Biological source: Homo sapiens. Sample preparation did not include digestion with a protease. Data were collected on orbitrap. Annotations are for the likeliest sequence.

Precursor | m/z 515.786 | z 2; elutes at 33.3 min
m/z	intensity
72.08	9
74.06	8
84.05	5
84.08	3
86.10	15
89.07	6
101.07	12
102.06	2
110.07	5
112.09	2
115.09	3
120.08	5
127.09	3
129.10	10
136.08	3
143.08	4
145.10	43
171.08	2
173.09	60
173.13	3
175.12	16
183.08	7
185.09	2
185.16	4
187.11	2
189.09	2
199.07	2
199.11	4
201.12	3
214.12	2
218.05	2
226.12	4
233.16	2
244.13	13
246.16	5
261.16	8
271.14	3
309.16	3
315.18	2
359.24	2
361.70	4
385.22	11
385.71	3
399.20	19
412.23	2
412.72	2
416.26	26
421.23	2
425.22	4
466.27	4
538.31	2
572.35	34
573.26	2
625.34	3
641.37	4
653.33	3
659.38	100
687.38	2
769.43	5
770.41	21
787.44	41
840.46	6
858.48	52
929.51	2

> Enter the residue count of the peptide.
Its length is 11 residues.

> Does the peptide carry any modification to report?
No, nothing to report.

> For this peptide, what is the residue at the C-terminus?
The residue is arginine (R).

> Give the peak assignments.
{"175.12": "y1+ +R", "246.16": "y2+ +A", "359.24": "y3+ +L", "416.26": "y4+ +G", "572.35": "y6+ +GV", "659.38": "y7+ +S", "787.44": "y8+ +Q", "858.48": "y9+ +A", "929.51": "y10+ +A", "173.09": "b2+ +TA", "244.13": "b3+ +A", "641.37": "y7-H2O+", "769.43": "y8-H2O+", "770.41": "y8-NH3+", "385.22": "y8-H2O++", "385.71": "y8-NH3++", "421.23": "y9-NH3++", "226.12": "b3-H2O+", "74.06": "a1+", "145.10": "a2+", "115.09": "internal-AA-CO", "143.08": "internal-AA", "214.12": "internal-GVG", "271.14": "internal-AAQ", "72.08": "immonium V", "84.05": "immonium Q-NH3", "86.10": "immonium L/I", "101.07": "immonium Q", "112.09": "immonium R-NH3"}

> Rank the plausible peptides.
{"TAAQSGVGLAR": 0.99}

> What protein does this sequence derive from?
Transcription factor COE3 (EBF3, Q9H4W6), residues 41 to 51; it is shared, with other genes numbering 2.

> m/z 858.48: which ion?
The ion at m/z 858.48 is y9+, corresponding to the last 9 residues (AQSGVGLAR), charge 1+.

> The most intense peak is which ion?
What appears at m/z 659.38 is y7+, namely the last 7 residues (SGVGLAR), charge 1+.

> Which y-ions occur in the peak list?
y1, y2, y3, y4, y6, y7, y8, y9 and y10.